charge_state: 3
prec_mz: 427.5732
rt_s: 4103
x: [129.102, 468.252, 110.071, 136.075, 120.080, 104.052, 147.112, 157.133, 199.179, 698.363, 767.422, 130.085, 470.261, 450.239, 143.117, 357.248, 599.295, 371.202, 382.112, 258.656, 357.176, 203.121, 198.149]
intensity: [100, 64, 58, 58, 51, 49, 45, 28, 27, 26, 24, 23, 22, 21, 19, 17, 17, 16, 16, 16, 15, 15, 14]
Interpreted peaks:
* 147.112 = y1
* 371.202 = y3
* 468.252 = y4
* 599.295 = y5
* 698.363 = y6
* 357.176 = b4
* 470.261 = b5
* 129.102 = y1-H2O
* 130.085 = y1-NH3
* 143.117 = a2
* 104.052 = Imm-M
* 110.071 = Imm-H
Interpretation: LGADLIVMPSHK
Confidence: confident, 99%
Molecular formula: C57H97N15O16S | Monoisotopic mass: 1279.6958 Da | Intensity explained: 61% | Cleavages seen: 7 of 11 | Species: Vibrio cholerae | Order not shown by the fragments: L1-D4, S10-H11

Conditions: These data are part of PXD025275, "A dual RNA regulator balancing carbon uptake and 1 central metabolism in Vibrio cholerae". organism=Vibrio cholerae O1 biovar El Tor str. N16961. Co-immunoprecipitation proteomics to identify proteins binding the small protein VcdP in Vibrio cholerae. Wild-type cells carrying an empty vector control or a SPA-tagged VcdP over-expression plasmid were pulled down with anti-FLAG antibody, in three replicates each. Experimental condition: material: cell lysate immunoprecipitate; genotype: wild type with SPA-tagged vcdP over-expression plasmid; treatment: anti-FLAG pull-down; medium: LB; time: mid-log phase. Protease for the digest: trypsin. Fragmentation: HCD; instrument: Q Exactive Plus.